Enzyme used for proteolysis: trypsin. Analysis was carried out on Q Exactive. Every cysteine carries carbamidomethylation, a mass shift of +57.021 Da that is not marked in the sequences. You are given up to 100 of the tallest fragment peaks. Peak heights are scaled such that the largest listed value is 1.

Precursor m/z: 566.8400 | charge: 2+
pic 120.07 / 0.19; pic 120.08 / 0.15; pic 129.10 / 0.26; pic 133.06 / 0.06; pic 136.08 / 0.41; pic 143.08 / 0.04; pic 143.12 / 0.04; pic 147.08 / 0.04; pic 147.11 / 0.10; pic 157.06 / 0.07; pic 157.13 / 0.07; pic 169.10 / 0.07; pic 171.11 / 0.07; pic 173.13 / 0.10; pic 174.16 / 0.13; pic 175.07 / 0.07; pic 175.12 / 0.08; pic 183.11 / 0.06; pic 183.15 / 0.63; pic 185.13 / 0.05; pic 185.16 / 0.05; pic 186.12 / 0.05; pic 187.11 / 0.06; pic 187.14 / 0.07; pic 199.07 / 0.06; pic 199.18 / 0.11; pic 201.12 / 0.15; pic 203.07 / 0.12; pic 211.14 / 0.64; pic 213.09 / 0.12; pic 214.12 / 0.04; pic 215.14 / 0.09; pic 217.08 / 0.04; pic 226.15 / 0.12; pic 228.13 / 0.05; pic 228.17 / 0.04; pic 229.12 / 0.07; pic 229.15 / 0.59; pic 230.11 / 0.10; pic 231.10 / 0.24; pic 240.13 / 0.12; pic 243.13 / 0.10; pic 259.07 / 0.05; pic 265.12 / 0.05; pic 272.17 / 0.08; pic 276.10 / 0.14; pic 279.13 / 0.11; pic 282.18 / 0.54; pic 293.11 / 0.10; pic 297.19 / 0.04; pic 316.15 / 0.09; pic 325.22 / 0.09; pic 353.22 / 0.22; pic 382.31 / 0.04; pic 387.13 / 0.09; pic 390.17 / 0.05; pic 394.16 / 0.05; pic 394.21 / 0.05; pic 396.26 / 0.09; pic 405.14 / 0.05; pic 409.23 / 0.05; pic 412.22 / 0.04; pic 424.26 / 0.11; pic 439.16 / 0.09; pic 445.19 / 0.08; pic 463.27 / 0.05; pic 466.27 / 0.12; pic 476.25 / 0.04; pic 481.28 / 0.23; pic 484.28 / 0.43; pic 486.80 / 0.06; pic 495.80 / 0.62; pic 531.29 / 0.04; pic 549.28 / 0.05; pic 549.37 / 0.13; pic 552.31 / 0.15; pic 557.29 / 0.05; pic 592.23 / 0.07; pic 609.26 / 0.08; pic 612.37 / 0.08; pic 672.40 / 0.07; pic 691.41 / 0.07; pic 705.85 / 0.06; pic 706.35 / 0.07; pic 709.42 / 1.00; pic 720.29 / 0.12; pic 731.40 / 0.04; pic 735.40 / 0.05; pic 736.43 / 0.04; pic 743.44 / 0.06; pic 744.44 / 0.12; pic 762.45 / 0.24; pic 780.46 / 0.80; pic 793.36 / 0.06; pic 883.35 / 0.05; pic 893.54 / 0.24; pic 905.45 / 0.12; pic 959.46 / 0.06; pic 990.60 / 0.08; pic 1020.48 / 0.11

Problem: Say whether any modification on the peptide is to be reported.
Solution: No, there is none to report.

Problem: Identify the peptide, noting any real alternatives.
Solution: AAPLAPKPGTPL
Probability correct: 0.99

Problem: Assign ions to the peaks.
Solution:
m/z 229.15: y2
m/z 484.28: y5
m/z 612.37: y6
m/z 709.42: y7
m/z 780.46: y8
m/z 893.54: y9
m/z 990.60: y10
m/z 495.80: y10 2+
m/z 143.08: b2
m/z 240.13: b3
m/z 353.22: b4
m/z 424.26: b5
m/z 211.14: y2-H2O
m/z 466.27: y5-H2O
m/z 691.41: y7-H2O
m/z 762.45: y8-H2O
m/z 486.80: y10-H2O 2+
m/z 325.22: a4
m/z 396.26: a5
m/z 282.18: int(APL)
m/z 297.19: int(APK)
m/z 481.28: int(PKPGT)

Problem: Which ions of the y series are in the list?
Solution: y2, y5, y6, y7, y8, y9 and y10.

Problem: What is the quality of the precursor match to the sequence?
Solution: Calculation gives m/z 566.8399, hence an error of +0.2 ppm.

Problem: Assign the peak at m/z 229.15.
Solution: What appears at m/z 229.15 is y2, namely the last 2 residues (PL), charge 1+.